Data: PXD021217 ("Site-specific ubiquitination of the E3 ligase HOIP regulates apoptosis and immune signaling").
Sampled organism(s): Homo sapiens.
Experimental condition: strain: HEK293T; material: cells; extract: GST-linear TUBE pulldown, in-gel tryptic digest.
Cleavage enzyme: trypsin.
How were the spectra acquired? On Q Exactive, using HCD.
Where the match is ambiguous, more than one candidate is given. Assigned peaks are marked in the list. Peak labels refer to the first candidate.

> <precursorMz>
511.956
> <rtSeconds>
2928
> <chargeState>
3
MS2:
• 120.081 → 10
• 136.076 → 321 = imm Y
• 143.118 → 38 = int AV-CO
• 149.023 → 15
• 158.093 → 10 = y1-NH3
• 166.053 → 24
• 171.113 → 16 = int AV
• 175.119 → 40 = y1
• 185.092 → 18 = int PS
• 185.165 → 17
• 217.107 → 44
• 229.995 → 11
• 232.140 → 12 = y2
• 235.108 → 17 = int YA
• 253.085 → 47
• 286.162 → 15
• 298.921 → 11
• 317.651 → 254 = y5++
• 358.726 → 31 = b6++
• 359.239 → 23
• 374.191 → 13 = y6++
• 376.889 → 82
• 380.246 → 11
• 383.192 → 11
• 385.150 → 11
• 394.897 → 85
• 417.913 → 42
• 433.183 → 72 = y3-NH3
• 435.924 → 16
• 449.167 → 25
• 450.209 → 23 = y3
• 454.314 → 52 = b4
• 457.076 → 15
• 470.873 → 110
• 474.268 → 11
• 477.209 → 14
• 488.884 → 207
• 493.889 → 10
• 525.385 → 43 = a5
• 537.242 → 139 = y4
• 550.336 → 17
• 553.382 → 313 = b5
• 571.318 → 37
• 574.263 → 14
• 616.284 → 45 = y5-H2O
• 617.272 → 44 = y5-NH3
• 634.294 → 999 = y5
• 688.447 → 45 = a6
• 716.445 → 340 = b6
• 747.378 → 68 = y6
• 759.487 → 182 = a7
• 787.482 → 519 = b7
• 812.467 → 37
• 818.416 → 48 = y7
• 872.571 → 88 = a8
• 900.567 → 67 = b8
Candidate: RLLAVYALPSW[Dioxidation]GR
Chance of being right: 90%
Other contenders: none
Molecular formula: C71H112N20O18
Calculated mass: 1532.8463 Da
Share of listed intensity explained: 80%
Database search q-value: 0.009
Source protein: E3 ubiquitin-protein ligase RNF31 (RNF31, Q96EP0)
Protein positions: 646-658
Observed mass: 1532.846 Da
Order not shown by the fragments: R1-A4